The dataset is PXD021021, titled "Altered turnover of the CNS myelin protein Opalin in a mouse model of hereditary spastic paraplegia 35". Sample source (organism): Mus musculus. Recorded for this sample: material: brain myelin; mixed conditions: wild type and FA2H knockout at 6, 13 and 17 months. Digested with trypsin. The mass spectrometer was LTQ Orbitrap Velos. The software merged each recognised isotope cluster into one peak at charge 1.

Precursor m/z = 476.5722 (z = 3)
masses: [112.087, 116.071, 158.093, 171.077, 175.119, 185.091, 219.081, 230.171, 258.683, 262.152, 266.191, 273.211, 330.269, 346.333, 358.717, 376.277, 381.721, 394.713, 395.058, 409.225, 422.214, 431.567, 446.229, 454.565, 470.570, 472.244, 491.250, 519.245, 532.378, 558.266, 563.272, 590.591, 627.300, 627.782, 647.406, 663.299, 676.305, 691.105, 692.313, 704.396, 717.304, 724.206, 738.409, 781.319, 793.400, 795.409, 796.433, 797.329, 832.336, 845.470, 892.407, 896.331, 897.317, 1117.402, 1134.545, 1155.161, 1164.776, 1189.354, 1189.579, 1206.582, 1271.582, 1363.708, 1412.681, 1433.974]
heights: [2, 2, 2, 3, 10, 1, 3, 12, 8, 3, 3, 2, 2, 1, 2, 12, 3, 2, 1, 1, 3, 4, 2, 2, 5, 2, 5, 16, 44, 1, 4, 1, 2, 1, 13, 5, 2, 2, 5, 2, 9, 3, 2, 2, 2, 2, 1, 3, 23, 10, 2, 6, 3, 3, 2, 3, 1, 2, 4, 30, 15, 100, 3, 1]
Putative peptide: [+229.1629]-C[+71.0371]DM[+15.9949]DDK[+229.1629]R
Match confidence: 99%
Not ruled out: nothing close
Molecular formula: C51[13C]8H100N14[15N]2O20S2 | Calculated mass: 1426.6950 Da | Precursor mass error: -0.2 ppm | Backbone bonds with an ion: 5 of 6 | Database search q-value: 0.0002 | Species: Mus musculus | Observed mass: 1426.695 Da | Stretches of unproven order: C1-D2
Assignments: 532.38 y2; 832.34 b5-CH4SO; 519.25 b2; 647.41 y3; 230.17 whole tag; 845.47 y5-CH4SO; 175.12 y1; 717.30 b4-CH4SO; 896.33 b5; 470.57 p-H2O+++; 491.25 a2; 381.72 y4++; 627.30 b6++; 446.23 y5-H2O++; 158.09 y1-NH3; 112.09 R-NH3 immonium